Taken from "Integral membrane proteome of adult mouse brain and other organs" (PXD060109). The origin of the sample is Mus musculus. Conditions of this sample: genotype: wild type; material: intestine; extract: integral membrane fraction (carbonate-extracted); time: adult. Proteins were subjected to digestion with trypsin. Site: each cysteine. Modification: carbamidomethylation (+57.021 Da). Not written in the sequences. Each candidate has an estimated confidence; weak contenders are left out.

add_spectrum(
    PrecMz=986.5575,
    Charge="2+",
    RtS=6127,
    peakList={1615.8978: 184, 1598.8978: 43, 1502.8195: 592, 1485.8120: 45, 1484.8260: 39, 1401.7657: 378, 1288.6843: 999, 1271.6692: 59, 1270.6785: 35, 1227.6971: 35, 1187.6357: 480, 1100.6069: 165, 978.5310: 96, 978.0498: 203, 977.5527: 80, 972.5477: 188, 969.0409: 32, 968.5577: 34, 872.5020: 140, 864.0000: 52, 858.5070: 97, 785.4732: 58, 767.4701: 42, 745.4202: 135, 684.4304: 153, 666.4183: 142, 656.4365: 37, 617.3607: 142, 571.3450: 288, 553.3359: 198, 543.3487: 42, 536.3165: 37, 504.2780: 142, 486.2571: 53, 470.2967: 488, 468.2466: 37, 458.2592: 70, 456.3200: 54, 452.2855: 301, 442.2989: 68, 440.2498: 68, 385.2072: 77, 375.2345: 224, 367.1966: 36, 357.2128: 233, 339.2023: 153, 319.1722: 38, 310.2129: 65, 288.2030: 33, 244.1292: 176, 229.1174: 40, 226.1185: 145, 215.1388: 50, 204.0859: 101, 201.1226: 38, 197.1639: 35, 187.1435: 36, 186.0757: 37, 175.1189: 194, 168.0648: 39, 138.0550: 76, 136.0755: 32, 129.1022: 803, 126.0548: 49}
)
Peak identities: 175.1189 y1, 288.2030 y2, 375.2345 y3, 504.2780 y4, 617.3607 y5, 745.4202 y6, 858.5070 y7, 972.5477 y8, 1100.6069 y9, 1187.6357 y10, 1288.6843 y11, 1401.7657 y12, 1502.8195 y13, 1615.8978 y14, 229.1174 b2, 357.2128 b3, 470.2967 b4, 571.3450 b5, 684.4304 b6, 785.4732 b7, 872.5020 b8, 1227.6971 b11, 1270.6785 y11-H2O, 1271.6692 y11-NH3, 339.2023 b3-H2O, 452.2855 b4-H2O, 553.3359 b5-H2O, 666.4183 b6-H2O, 767.4701 b7-H2O, 201.1226 a2, 442.2989 a4, 543.3487 a5, 656.4365 a6, 977.5527 prec-H2O 2+, 978.0498 prec-NH3 2+, 187.1435 int(LT-CO), 215.1388 int(LT), 244.1292 int(DK), 456.3200 int(KLTI), 458.2592 int(DKLT)
Possible peptides: {"LDKLTITSQNLQLESLR": "99%"}
Molecular formula: C85H150N24O29; Intensity explained: 78%; Bond coverage: 15 of 16; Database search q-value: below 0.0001; Protein's organism: Mus musculus; Measured neutral mass: 1971.100 Da; Order taken from the database: L1-D2